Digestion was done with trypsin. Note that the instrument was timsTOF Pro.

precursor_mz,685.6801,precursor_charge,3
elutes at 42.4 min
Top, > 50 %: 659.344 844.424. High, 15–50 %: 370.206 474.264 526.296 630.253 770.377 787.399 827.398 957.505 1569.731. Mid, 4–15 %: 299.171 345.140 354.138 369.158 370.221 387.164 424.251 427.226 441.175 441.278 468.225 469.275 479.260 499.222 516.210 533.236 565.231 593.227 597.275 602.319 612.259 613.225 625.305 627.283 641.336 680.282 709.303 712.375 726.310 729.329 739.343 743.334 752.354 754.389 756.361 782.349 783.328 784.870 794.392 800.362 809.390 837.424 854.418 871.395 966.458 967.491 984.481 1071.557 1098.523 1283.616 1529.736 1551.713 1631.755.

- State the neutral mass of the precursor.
  2054.018 Da, which is the difference m/z − 1.00728 multiplied by 3.

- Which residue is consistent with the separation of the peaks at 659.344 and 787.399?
  Gap: 128.055 | Match: glutamine (Q) | Residue mass: 128.059

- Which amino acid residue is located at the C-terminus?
  Lysine (K).

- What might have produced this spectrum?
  {"VQAAVGPMTENLGQGQGQAAK": 0.99}

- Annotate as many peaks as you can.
  b_3 299.171
int(TEN) 345.140
b_4 370.206
a_5 441.278
b_5 469.275
y_5 474.264
y_10²⁺ 479.260
b_6 526.296
y_6 602.319
y_7 659.344
b_8 754.389
y_15-H2O²⁺ 756.361
y_8-NH3 770.377
y_16-H2O²⁺ 784.870
y_8 787.399
y_9-NH3 827.398
b_9-H2O 837.424
y_9 844.424
y_10 957.505
b_10-H2O 966.458
b_10 984.481
y_11 1071.557
b_11 1098.523
y_13-H2O 1283.616
y_15 1529.736
y_16-NH3 1569.731

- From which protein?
  Apolipoprotein A-II (GSONMT00017102001, A0A060ZVC3, Oncorhynchus mykiss), residues 77 to 97; it is shared, with other genes numbering 1.

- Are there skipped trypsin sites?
  None were missed.